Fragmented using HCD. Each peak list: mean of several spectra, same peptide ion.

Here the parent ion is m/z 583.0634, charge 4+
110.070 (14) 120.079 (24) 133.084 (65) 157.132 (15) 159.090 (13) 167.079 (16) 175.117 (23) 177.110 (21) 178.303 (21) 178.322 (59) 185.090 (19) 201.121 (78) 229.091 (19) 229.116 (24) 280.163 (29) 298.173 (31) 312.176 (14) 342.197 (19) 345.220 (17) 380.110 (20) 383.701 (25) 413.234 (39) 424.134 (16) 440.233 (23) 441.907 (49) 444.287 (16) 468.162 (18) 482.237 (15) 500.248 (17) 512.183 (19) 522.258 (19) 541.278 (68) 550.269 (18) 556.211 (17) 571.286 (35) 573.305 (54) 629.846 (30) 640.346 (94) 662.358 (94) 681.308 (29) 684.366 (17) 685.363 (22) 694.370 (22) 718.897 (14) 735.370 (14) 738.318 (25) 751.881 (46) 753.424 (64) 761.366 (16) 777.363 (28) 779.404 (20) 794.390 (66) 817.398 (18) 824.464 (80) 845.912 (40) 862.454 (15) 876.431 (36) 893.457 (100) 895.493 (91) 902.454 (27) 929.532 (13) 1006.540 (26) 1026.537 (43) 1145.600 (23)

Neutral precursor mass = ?
The calculation (m/z − 1.00728) × 4 returns 2328.224 Da.

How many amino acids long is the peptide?
The peptide has 21 residues.

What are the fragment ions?
175.12,y1 +R
345.22,y3 +VA
444.29,y4 +V
929.53,y8
1145.60,y10 +SE
573.31,y10^2
629.85,y11^2 +L
694.37,y12^2 +E
751.88,y13^2 +D
817.40,y14^2 +M
845.91,y15^2 +G
902.45,y16^2 +L
229.12,b2 +DI
342.20,b3 +I
413.23,b4 +A
685.36,y12-18^2
893.46,y16-18^2
201.12,a2

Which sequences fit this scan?
DIIAILGMDELSEEDKLVVAR, very high

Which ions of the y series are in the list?
y1, y3, y4, y8, y10, y11, y12, y13, y14, y15 and y16.

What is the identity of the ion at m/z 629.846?
Ion: y11^2. m/z: 629.846. Corresponds to the last 11 residues (LSEEDKLVVAR), charge 2+.

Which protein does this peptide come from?
ATP synthase subunit beta (atpD, P0ABB4), residues 373 to 393.

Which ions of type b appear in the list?
b2, b3 and b4.